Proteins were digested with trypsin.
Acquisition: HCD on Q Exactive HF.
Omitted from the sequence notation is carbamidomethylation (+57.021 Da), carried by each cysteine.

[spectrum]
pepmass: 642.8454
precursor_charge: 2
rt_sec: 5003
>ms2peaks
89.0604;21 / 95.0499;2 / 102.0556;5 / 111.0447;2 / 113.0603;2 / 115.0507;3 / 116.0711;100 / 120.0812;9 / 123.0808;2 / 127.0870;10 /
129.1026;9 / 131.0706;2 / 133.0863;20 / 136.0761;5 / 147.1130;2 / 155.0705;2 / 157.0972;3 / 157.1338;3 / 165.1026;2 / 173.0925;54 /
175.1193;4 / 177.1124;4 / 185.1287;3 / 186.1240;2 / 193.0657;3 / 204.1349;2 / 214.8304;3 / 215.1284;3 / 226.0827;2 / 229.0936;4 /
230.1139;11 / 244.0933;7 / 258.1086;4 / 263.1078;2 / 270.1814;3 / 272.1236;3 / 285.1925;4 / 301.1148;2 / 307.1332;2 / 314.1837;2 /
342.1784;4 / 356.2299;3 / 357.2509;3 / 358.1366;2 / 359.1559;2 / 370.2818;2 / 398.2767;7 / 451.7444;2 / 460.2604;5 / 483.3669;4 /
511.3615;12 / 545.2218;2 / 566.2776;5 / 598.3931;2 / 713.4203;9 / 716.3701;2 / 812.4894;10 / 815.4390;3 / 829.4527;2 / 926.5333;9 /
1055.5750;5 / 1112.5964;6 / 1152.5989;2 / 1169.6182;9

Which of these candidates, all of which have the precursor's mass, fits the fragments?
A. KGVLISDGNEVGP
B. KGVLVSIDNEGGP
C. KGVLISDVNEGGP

Best fit: C
The matched b and y ions number 10 for A, 12 for B and 15 for C.

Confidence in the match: 99%
Peak identities: [(116.07, "y1"), (173.09, "y2"), (511.36, "b5"), (230.11, "y3"), (812.49, "b8"), (926.53, "b9"), (713.42, "b7"), (129.10, "int(GV-CO)"), (1169.62, "b12"), (244.09, "int(NE)"), (398.28, "b4"), (1112.60, "b11"), (102.06, "imm E"), (1055.58, "b10"), (285.19, "b3"), (483.37, "a5"), (115.05, "int(GG)"), (157.10, "int(GV)"), (270.18, "int(GVL)"), (370.28, "a4"), (226.08, "int(NE-H2O)"), (1152.60, "b12-NH3"), (358.14, "int(NEGG)"), (598.39, "b6"), (359.16, "y4"), (301.11, "int(NEG)"), (186.12, "b2")]